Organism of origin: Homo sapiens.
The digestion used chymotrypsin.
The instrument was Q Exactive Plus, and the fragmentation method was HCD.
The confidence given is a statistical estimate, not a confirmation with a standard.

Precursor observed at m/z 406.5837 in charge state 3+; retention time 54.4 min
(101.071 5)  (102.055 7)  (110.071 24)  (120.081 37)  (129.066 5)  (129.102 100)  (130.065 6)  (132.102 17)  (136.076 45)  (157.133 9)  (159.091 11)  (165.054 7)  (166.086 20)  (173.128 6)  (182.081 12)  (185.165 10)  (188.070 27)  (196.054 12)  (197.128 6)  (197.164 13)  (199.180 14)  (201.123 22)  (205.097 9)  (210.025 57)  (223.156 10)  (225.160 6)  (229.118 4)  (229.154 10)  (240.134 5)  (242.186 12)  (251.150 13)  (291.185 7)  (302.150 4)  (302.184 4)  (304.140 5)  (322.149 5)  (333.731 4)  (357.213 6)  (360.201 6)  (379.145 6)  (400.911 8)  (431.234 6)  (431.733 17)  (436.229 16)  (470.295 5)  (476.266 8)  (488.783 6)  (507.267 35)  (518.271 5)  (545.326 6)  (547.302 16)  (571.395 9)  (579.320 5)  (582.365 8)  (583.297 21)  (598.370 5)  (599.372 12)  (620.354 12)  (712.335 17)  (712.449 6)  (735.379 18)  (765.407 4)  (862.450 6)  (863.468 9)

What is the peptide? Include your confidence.
  KILKDIANRF (99%)

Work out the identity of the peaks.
{"F immonium": 120.08, "y1": 166.09, "b2-17": 225.16, "b2": 242.19, "b5-17(2+)": 291.19, "LKD internal": 357.21, "p-17(3+)": 400.91, "y3": 436.23, "ILKD internal": 470.30, "y8(2+)": 488.78, "y4": 507.27, "y9(2+)": 545.33, "y5": 620.35, "y6": 735.38, "y7": 863.47}